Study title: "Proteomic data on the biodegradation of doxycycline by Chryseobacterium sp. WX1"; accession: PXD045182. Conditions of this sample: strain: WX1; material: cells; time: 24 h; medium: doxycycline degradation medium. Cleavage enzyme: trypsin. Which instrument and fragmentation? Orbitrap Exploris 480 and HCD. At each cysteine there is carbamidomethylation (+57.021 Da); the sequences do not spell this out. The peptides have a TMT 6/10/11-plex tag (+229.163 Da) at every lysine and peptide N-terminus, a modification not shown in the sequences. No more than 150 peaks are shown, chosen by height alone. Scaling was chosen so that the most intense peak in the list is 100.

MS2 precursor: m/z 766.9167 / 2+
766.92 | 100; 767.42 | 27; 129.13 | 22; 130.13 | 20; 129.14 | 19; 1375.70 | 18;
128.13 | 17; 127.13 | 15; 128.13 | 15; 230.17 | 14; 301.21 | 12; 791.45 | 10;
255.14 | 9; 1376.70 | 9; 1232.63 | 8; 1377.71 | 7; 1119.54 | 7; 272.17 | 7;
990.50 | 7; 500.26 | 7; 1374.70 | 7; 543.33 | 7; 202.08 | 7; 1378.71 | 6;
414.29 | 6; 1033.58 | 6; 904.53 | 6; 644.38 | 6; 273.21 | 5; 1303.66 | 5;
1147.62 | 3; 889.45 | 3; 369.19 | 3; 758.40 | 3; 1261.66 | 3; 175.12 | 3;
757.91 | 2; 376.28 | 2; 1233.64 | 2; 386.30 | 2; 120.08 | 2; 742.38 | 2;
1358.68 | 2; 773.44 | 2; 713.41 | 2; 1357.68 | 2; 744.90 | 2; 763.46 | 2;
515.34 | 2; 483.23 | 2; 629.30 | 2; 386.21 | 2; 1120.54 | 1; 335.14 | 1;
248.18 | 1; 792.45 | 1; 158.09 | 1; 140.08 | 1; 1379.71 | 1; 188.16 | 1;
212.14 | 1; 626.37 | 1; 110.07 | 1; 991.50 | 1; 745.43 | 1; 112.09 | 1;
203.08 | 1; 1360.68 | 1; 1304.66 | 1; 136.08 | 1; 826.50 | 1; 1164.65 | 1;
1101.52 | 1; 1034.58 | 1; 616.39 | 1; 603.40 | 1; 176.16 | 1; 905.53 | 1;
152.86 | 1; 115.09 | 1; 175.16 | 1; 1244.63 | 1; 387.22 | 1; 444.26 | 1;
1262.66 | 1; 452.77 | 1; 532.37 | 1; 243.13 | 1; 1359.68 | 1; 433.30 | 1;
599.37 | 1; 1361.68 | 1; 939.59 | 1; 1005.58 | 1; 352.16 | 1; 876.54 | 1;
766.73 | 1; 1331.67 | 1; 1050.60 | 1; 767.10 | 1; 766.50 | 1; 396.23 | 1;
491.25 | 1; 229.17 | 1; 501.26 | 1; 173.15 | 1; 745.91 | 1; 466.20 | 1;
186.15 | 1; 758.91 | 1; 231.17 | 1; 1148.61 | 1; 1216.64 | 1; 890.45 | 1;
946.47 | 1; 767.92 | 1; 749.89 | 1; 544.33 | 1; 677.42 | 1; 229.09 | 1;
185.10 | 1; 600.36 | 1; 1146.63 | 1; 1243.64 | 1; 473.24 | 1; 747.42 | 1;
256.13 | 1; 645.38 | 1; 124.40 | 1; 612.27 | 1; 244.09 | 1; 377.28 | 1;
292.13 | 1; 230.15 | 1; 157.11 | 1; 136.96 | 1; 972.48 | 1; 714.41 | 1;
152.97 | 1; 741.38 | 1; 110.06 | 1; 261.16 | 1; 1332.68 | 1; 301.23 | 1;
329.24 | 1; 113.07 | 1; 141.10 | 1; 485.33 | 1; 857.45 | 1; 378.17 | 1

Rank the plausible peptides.
1. AIETFIENNPR (high, 99%)

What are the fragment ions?
766.92 → precursor²⁺
767.42 → precursor²⁺+i
129.13 → reporter ion
130.13 → reporter ion
129.14 → reporter ion
128.13 → reporter ion
127.13 → reporter ion
128.13 → reporter ion
230.17 → whole tag
301.21 → b1
791.45 → b5
255.14 → y2-NH3
1232.63 → y10
1119.54 → y9
272.17 → y2
990.50 → y8
500.26 → y4
543.33 → b3
414.29 → b2
1033.58 → b7
904.53 → b6
644.38 → b4
273.21 → a1
1147.62 → b8
889.45 → y7
369.19 → y3-NH3
758.40 → precursor-NH3²⁺
1261.66 → b9
175.12 → y1
757.91 → precursor-H2O²⁺
1233.64 → y10+i
386.30 → a2
120.08 → imm F
742.38 → y6
773.44 → b5-H2O
763.46 → a5
515.34 → a3
483.23 → y4-NH3
629.30 → y5
386.21 → y3
1120.54 → y9+i
792.45 → b5+i
158.09 → y1-NH3
626.37 → b4-H2O
991.50 → y8+i
112.09 → imm R-NH3
1101.52 → y9-H2O
1034.58 → b7+i
616.39 → a4
905.53 → b6+i
1244.63 → b9-NH3
1262.66 → b9+i
243.13 → internal IE
1005.58 → a7
876.54 → a6
491.25 → internal IETF
501.26 → y4+i
758.91 → precursor-NH3²⁺+i
231.17 → whole tag+i
1148.61 → b8+i
890.45 → y7+i
767.92 → precursor²⁺+2i
544.33 → b3+i
229.09 → internal NN
1243.64 → b9-H2O
645.38 → b4+i
612.27 → y5-NH3
244.09 → internal EN
157.11 → y1-H2O
972.48 → y8-H2O
261.16 → internal FI
378.17 → internal ETF

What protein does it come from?
Uncharacterized protein (AOB46_09975, A0A0N1KTA8, Chryseobacterium indologenes), residues 644 to 654 (not unique: other genes encoding it, 2).